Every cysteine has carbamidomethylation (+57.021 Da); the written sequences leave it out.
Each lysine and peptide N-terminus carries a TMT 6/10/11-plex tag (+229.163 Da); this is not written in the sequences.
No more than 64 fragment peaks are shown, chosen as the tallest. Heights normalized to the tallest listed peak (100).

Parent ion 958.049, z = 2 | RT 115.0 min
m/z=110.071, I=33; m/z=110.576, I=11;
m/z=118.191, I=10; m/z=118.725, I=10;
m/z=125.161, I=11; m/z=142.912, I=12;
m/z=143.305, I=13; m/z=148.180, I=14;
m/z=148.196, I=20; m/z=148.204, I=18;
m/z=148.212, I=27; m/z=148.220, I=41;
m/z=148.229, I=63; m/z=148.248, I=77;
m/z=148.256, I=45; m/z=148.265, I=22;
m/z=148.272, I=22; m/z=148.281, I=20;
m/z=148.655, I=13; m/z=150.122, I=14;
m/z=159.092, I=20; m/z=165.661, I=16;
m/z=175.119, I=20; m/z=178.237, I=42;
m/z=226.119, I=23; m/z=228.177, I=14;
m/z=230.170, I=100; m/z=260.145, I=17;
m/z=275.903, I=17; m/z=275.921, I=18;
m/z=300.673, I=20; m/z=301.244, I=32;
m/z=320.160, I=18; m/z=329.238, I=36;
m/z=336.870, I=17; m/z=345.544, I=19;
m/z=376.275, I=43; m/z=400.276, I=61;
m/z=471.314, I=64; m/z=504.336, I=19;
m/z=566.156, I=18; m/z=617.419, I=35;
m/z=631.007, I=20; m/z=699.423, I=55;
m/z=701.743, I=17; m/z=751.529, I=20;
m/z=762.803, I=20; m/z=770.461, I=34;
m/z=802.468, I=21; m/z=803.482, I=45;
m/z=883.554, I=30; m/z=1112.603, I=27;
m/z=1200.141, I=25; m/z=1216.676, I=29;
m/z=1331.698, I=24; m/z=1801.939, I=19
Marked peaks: 376.28 y1 +K | 504.34 y2 +Q | 617.42 y3 +L | 803.48 y5 +GE | 1216.68 y9 | 1331.70 y10 +D | 329.24 b1 +V | 400.28 b2 +A | 471.31 b3 +A | 699.42 b5 +ID | 770.46 b6 +A | 301.24 a1 | 230.17 tag ion
Proposed sequence: VAAIDALNDGELQK
Estimated confidence: 99%
Also possible: none found
Mods: only the fixed ones
Calculated monoisotopic mass: 1914.0828 Da
Explained intensity: 37%
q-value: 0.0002
Residues whose order the peaks leave open: L7-D9, G10-E11

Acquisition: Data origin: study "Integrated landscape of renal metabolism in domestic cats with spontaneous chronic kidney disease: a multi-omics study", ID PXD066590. The sample originates from Felis catus. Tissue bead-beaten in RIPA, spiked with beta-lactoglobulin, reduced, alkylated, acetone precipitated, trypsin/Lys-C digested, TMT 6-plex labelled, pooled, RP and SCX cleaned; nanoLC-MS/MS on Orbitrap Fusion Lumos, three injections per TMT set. Sample details: material: kidney medulla. The proteins underwent trypsin digestion. The mass spectrometer used for acquisition was Orbitrap Fusion Lumos.